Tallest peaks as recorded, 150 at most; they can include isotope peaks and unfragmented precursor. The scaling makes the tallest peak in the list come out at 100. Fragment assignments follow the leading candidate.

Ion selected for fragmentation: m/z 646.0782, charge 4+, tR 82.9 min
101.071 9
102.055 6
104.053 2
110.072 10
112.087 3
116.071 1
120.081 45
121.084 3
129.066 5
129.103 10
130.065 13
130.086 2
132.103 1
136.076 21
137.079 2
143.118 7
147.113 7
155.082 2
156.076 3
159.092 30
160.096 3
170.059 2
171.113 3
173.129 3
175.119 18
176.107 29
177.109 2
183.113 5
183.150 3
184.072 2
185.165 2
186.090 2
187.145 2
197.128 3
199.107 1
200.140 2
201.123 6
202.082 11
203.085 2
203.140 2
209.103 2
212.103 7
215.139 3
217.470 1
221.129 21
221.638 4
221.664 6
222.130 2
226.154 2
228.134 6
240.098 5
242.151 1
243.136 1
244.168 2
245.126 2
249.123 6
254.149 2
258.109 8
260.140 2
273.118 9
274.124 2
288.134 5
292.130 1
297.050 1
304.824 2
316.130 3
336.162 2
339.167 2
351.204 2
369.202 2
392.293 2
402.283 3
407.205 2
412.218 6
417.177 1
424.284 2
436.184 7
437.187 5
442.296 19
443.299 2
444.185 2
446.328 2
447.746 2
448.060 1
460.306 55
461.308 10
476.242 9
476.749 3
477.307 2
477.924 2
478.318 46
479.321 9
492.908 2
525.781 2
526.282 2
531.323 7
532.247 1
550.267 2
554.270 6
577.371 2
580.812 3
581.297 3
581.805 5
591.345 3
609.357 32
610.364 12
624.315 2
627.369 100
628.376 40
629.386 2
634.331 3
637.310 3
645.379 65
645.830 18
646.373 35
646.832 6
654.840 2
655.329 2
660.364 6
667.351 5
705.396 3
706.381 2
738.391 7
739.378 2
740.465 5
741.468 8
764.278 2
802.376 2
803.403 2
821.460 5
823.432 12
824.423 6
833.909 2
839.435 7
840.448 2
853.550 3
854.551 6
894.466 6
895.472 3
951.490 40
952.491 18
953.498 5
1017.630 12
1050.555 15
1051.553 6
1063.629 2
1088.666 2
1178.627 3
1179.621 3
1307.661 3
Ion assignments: 175.12 is y1 +R, 402.28 is y3 +VK, 531.32 is y4 +E, 660.36 is y5 +E, 823.43 is y6 +Y, 412.22 is y6++, 894.47 is y7 +A, 951.49 is y8 +G, 476.24 is y8++, 1050.56 is y9 +V, 525.78 is y9++, 1178.63 is y10 +Q, 1307.66 is y11 +E, 249.12 is b2 +FT, 655.33 is b6, 802.38 is b7 +F, 637.31 is b11++, 580.81 is y10-H2O++, 581.30 is y10-NH3++, 824.42 is y14-H2O++, 221.13 is a2, 645.83 is p++++, 228.13 is int VGA, 292.13 is int GAY, 407.21 is int PTHA, 417.18 is int TWE, 444.19 is int WEQ, 554.27 is int PTHAF, 667.35 is int PTHAFL, 101.07 is imm(Q), 102.06 is imm(E), 110.07 is imm(H), 112.09 is imm(R-NH3), 120.08 is imm(F), 136.08 is imm(Y), 159.09 is imm(W), 121.08 is imm(F) M+1, 137.08 is imm(Y) M+1, 160.10 is imm(W) M+1, 222.13 is a2 M+1, 526.28 is y9++ M+1, 895.47 is y7 M+1, 952.49 is y8 M+1, 953.50 is y8 M+2, 1051.55 is y9 M+1, 1179.62 is y10 M+1
Call: FTPTHAFLATWEQVGAYEEVKR picked at isotope +1 (90%)
Modifications: none
Formula: C120H174N30O34
Explained intensity: 33%
Species: Homo sapiens
Precursor neutral mass: 2580.284 Da (M+1 peak)

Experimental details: Sample origin: Homo sapiens. Recorded for this sample: material: liver tissue; method: LC-MS/MS, Q Exactive HF. Enzymatic digestion was performed using trypsin. Precursor fragmentation: HCD.